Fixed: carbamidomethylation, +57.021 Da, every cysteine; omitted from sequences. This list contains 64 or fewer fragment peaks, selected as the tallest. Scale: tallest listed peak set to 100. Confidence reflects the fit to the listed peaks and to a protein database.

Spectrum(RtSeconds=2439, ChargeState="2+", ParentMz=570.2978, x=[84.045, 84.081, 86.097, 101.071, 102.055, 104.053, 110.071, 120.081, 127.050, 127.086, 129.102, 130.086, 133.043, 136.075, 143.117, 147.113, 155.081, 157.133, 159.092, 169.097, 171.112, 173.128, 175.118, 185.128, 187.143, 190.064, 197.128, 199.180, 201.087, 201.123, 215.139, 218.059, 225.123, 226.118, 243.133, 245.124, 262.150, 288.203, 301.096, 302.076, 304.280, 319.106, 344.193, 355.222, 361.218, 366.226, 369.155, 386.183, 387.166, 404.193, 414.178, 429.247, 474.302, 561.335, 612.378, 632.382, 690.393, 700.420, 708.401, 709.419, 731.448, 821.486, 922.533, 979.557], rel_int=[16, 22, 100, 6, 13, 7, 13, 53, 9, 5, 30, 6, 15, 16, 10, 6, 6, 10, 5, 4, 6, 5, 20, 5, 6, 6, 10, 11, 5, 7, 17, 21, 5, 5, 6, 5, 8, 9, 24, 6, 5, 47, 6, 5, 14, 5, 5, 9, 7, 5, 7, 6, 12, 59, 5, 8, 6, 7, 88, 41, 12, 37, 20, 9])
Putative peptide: CGTLFSIVSR
Reliability: firm, 99%
Modifications: only the fixed ones
Molecular formula: C49H82N14O15S
Precursor mass error: +0.5 ppm
Backbone bonds with an ion: 9 of 9
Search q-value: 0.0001
Ions assigned: 86.097 = L/I immonium, 120.081 = F immonium, 133.043 = a(1), 173.128 = int(SI-CO), 175.118 = y(1), 187.143 = int(TL-CO), 190.064 = a(2), 197.128 = int(TL-H2O), 201.123 = int(SI), 215.139 = int(TL), 218.059 = b(2), 245.124 = y(2)-NH3, 262.150 = y(2), 301.096 = b(3)-H2O, 319.106 = b(3), 344.193 = y(3)-NH3, 361.218 = y(3), 414.178 = b(4)-H2O, 474.302 = y(4), 561.335 = y(5), 690.393 = y(6)-H2O, 708.401 = y(6), 821.486 = y(7), 922.533 = y(8), 979.557 = y(9)

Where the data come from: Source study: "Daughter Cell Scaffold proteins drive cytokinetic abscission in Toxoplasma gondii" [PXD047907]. Organism(s): Toxoplasma gondii GT1. Tachyzoite lysates immunoprecipitated with anti-HA (Protein A beads); inputs urea/trypsin digested, IPs digested with iST kit (Trypsin/LysC); nanoLC C18 90 min gradient on Q Exactive HF, DDA top20 HCD. Sample details: material: tachyzoites. Proteolytic enzyme: trypsin.